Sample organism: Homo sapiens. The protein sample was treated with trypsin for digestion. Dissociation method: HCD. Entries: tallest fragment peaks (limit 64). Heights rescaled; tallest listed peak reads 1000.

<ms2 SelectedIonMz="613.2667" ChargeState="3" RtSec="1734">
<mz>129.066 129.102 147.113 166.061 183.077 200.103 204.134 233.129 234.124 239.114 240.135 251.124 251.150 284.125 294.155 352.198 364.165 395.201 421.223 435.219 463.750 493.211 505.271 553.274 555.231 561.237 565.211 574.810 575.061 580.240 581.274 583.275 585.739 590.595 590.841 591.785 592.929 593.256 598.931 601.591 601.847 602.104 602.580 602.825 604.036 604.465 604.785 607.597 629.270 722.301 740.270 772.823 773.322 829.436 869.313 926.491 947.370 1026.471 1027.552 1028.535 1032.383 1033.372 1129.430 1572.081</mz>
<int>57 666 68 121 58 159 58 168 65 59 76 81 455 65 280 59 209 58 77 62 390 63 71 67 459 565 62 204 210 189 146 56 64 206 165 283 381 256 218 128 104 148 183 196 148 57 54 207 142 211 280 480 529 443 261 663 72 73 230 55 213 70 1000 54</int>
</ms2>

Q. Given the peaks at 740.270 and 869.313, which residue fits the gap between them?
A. Difference 129.043, in line with glutamate (E) (residue mass 129.043).

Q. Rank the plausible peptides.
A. (carb)-IHTGEKPYEC(cam)SEC(cam)GK (confidence 95%)

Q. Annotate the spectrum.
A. 147.11 y1, 204.13 y2, 364.17 y3, 493.21 y4, 580.24 y5, 740.27 y6, 869.31 y7, 1032.38 y8, 1129.43 y9, 565.21 y9++, 629.27 y10++, 722.30 y12++, 772.82 y13++, 561.24 y14+++, 294.16 b2, 395.20 b3, 581.27 b5, 129.10 a1, 553.27 a5, 607.60 parent-NH3+++, 773.32 y13++ iso1